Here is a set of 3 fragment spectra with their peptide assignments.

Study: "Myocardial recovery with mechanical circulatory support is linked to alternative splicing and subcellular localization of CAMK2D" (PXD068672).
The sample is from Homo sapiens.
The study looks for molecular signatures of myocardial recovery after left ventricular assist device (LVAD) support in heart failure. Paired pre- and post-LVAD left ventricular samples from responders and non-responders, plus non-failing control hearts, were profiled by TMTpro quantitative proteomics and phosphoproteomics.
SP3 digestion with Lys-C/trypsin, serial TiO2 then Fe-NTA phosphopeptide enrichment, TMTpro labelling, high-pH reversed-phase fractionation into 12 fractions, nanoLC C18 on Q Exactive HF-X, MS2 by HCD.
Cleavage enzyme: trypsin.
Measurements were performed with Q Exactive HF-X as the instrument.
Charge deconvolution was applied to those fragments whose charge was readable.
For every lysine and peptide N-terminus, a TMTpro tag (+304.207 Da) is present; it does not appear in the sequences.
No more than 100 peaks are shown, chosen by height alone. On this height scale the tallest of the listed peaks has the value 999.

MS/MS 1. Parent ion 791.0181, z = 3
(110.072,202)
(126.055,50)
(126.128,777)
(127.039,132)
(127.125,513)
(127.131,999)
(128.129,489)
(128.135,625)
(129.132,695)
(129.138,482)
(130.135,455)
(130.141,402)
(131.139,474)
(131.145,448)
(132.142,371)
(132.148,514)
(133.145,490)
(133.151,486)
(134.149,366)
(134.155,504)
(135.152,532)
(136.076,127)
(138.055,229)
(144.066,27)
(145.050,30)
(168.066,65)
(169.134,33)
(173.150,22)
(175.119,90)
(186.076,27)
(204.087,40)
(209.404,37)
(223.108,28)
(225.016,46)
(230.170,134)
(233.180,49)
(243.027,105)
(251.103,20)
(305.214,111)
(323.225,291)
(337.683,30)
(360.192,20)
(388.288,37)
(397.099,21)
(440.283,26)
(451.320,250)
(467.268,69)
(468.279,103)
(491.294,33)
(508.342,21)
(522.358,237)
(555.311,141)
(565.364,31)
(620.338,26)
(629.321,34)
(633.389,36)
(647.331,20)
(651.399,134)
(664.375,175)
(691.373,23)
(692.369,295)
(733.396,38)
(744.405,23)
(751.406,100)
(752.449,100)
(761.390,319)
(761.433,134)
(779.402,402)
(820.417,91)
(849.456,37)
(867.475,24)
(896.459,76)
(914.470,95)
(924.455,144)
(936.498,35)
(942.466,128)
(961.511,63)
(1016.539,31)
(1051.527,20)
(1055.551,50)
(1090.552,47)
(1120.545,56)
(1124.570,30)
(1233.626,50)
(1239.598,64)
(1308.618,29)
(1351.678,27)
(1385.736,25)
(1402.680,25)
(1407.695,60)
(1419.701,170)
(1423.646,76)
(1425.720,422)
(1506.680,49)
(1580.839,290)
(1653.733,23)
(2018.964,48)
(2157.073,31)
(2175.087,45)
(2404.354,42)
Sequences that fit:
- YSHSYLS[Phospho]DS[Phospho]DTEAK, probability 0.99
Elemental formula: C84[13C]14H151N19[15N]4O40P2
Error: +0.4 ppm
Bonds covered: 11 of 13
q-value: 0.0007
From protein: Unconventional myosin-XVIIIa (MYO18A, Q92614)
Protein's organism: Homo sapiens
Fragment annotation:
110.072	immonium H
126.128	tag reporter
127.125	tag reporter
127.131	tag reporter
128.129	tag reporter
128.135	tag reporter
129.132	tag reporter
129.138	tag reporter
130.135	tag reporter
130.141	tag reporter
131.139	tag reporter
131.145	tag reporter
132.142	tag reporter
132.148	tag reporter
133.145	tag reporter
133.151	tag reporter
134.149	tag reporter
134.155	tag reporter
135.152	tag reporter
136.076	immonium Y
223.108	SY-CO internal
251.103	SY internal
305.214	intact tag
337.683	b3-H2O^2
440.283	a1
451.320	y1
468.279	b1
522.358	y2
555.311	b2
633.389	y3-H2O
651.399	y3
664.375	a3
692.369	b3
751.406	a4
752.449	y4
761.390	b4-H2O
779.402	b4
867.475	y5
914.470	a5
924.455	b5-H2O
936.498	y6-H3PO4
942.466	b5
1051.527	y7-H3PO4
1055.551	b6
1124.570	b7-H3PO4
1239.598	b8-H3PO4

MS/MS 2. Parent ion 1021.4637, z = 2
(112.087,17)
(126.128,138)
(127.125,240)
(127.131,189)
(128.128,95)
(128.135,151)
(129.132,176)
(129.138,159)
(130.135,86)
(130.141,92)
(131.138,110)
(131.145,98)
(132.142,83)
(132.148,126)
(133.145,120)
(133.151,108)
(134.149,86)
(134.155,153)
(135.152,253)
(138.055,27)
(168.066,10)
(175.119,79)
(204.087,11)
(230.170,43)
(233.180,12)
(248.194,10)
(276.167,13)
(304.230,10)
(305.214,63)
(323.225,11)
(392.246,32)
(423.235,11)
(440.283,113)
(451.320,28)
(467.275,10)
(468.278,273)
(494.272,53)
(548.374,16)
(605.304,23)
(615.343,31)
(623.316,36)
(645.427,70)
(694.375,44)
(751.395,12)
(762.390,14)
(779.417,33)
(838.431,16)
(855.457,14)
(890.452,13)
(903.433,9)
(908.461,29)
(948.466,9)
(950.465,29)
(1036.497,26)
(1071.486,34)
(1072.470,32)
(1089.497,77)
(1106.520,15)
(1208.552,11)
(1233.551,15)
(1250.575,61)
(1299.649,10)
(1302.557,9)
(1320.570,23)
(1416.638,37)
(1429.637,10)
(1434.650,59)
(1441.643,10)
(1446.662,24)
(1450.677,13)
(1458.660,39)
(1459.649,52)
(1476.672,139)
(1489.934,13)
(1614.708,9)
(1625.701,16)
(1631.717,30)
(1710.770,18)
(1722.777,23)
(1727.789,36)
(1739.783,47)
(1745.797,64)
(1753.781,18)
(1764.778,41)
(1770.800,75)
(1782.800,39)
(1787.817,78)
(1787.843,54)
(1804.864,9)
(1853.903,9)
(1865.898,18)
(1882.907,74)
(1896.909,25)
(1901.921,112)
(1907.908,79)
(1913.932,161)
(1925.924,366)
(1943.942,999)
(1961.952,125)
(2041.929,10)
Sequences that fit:
- YPEGSS[Phospho]EEREAFTR, probability 0.95
Elemental formula: C78[13C]7H130N21[15N]2O33P
Error: +0.7 ppm
Bonds covered: 11 of 13
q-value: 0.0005
From protein: Protein-glutamine gamma-glutamyltransferase 2 (TGM2, P21980)
Protein's organism: Homo sapiens
Fragment annotation:
112.087	immonium R-NH3
126.128	tag reporter
127.125	tag reporter
127.131	tag reporter
128.128	tag reporter
128.135	tag reporter
129.132	tag reporter
129.138	tag reporter
130.135	tag reporter
130.141	tag reporter
131.138	tag reporter
131.145	tag reporter
132.142	tag reporter
132.148	tag reporter
133.145	tag reporter
133.151	tag reporter
134.149	tag reporter
134.155	tag reporter
135.152	tag reporter
175.119	y1
276.167	y2
305.214	intact tag
423.235	y3
440.283	a1
468.278	b1
494.272	y4
605.304	y5-H2O
623.316	y5
694.375	b3
751.395	b4
762.390	y6-NH3
779.417	y6
838.431	b5
890.452	y7-H2O
908.461	y7
1036.497	b7-H3PO4
1106.520	y9-H3PO4
1250.575	y11-H3PO4
1450.677	b10-H3PO4
1476.672	y13-H3PO4
2041.929	parent

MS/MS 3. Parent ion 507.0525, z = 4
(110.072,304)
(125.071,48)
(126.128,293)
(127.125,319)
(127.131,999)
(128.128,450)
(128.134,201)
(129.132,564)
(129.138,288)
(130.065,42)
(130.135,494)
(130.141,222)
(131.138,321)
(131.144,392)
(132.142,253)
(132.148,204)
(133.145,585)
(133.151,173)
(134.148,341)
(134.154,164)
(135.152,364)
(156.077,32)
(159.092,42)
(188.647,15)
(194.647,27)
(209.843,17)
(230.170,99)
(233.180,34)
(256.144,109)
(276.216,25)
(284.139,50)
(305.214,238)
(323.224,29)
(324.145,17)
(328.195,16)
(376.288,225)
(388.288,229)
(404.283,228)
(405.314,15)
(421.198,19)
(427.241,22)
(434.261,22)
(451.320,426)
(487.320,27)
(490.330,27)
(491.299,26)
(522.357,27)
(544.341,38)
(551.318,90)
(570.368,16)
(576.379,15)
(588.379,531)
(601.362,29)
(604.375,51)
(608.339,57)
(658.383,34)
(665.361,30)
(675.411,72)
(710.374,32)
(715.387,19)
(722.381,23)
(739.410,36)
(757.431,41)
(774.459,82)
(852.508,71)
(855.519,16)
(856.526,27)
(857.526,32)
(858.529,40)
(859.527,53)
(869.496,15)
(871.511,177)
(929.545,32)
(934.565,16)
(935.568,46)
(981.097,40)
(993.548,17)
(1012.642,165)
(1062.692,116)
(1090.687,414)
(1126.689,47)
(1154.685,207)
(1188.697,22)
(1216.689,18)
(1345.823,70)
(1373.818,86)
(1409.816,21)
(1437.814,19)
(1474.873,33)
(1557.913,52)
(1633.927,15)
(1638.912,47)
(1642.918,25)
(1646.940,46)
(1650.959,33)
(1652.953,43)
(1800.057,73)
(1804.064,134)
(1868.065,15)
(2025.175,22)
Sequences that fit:
- VM[Oxidation]GGGKPWHK, probability 0.99
Elemental formula: C74[13C]21H152N18[15N]6O21S
Error: -0.1 ppm
Bonds covered: 9 of 9
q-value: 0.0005
From protein: Cysteine and glycine-rich protein 3 (CSRP3, P50461)
Protein's organism: Homo sapiens
Fragment annotation:
110.072	immonium H
126.128	tag reporter
127.125	tag reporter
127.131	tag reporter
128.128	tag reporter
128.134	tag reporter
129.132	tag reporter
129.138	tag reporter
130.135	tag reporter
130.141	tag reporter
131.138	tag reporter
131.144	tag reporter
132.142	tag reporter
132.148	tag reporter
133.145	tag reporter
133.151	tag reporter
134.148	tag reporter
134.154	tag reporter
135.152	tag reporter
159.092	immonium W
256.144	PW-CO internal
284.139	PW internal
305.214	intact tag
324.145	WH internal
376.288	a1
404.283	b1
421.198	PWH internal
451.320	y1
487.320	b2-CH4SO
490.330	GK internal
544.341	b3-CH4SO
551.318	b2
570.368	y2-H2O
588.379	y2
601.362	b4-CH4SO
604.375	GGGK internal
608.339	b3
658.383	b5-CH4SO
665.361	b4
722.381	b5
757.431	y3-NH3
774.459	y3
871.511	y4
1090.687	b6-CH4SO
1126.689	a6
1154.685	b6
1373.818	b8-CH4SO
1409.816	a8
1437.814	b8
1474.873	y8
1557.913	y9-CH4SO